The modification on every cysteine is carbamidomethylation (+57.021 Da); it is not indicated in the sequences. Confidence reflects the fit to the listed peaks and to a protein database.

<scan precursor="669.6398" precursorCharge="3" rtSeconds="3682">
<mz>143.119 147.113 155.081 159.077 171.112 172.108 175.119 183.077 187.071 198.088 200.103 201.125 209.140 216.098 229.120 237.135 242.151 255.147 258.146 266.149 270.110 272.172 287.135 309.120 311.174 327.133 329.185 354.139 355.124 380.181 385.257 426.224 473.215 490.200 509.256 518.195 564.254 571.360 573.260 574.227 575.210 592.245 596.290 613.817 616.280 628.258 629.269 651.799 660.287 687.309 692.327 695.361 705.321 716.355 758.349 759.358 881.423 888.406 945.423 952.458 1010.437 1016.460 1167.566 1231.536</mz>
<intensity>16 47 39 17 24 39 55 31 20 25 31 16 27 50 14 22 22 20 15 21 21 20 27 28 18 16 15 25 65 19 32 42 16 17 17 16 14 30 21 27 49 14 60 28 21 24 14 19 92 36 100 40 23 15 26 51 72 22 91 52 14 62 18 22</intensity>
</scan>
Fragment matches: {"143.119": "internal GL-CO", "159.077": "internal AS", "171.112": "internal GL", "172.108": "a2+", "175.119": "y1+", "183.077": "b2-NH3+", "187.071": "internal GE", "198.088": "internal SQ-H2O", "200.103": "b2+", "201.125": "internal EV-CO", "216.098": "internal SQ", "229.120": "internal EV", "242.151": "internal GLA", "287.135": "y5++", "329.185": "internal GLAS", "354.139": "b4-H2O+", "355.124": "b4-NH3+", "380.181": "y7++", "426.224": "y4+", "473.215": "y9++", "509.256": "y5-CH4SO+", "518.195": "b5-NH3+", "564.254": "y11-NH3++", "573.260": "y5+", "574.227": "b6-H2O+", "575.210": "b6-NH3+", "592.245": "b6+", "596.290": "y6-CH4SO+", "616.280": "y12++", "651.799": "y13++", "660.287": "y6+", "687.309": "b7-H2O+", "695.361": "y7-CH4SO+", "705.321": "b7+", "758.349": "b8-H2O+", "759.358": "y7+", "881.423": "y9-CH4SO+", "888.406": "y8+", "945.423": "y9+", "952.458": "y10-CH4SO+", "1016.460": "y10+", "1231.536": "y12+"}
Assignment: QAGDYGLASQAGEVSM[Oxidation]GGHR (99%)
Formula: C81H127N27O31S
Precursor error: +3.2 ppm
Intensity explained: 71%
Bonds covered: 12 of 19
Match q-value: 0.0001

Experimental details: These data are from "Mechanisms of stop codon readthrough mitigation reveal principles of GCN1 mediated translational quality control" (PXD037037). Organisms in this study: Caenorhabditis elegans and Homo sapiens. The protein sample was treated with trypsin for digestion. The fragmentation method was HCD, and the measurements were made on Q Exactive HF.